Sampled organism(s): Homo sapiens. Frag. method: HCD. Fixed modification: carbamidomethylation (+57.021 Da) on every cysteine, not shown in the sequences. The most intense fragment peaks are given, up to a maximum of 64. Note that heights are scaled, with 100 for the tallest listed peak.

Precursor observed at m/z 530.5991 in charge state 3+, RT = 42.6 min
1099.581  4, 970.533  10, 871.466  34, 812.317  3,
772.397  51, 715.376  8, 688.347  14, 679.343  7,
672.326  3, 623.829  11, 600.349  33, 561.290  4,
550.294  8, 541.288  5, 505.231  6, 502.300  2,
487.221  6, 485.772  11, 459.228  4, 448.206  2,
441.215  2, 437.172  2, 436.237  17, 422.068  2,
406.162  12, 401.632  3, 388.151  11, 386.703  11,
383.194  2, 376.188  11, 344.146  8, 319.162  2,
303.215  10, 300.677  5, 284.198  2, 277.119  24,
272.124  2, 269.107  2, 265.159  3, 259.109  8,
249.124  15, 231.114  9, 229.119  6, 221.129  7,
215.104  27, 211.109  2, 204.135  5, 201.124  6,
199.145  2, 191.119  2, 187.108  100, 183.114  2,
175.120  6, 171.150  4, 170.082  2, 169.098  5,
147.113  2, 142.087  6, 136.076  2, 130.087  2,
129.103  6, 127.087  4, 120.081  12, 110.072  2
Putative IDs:
  DVEFEVVGDAPEKVG [probable]
Mods: none | Elemental formula: C70H108N16O26 | Theoretical neutral mass: 1588.7621 Da | Mass error: +8.4 ppm | Bonds covered: 9 of 14 | Order taken from the database: D1-V2, P11-G15
Annotation: 265.159 is y(5)^2; 600.349 is y(6); 300.677 is y(6)^2; 715.376 is y(7); 772.397 is y(8); 386.703 is y(8)^2; 871.466 is y(9); 436.237 is y(9)^2; 970.533 is y(10); 485.772 is y(10)^2; 1099.581 is y(11); 550.294 is y(11)^2; 623.829 is y(12)^2; 688.347 is y(13)^2; 215.104 is b(2); 344.146 is b(3); 541.288 is y(11)-H2O^2; 679.343 is y(13)-H2O^2; 187.108 is a(2); 120.081 is Imm-F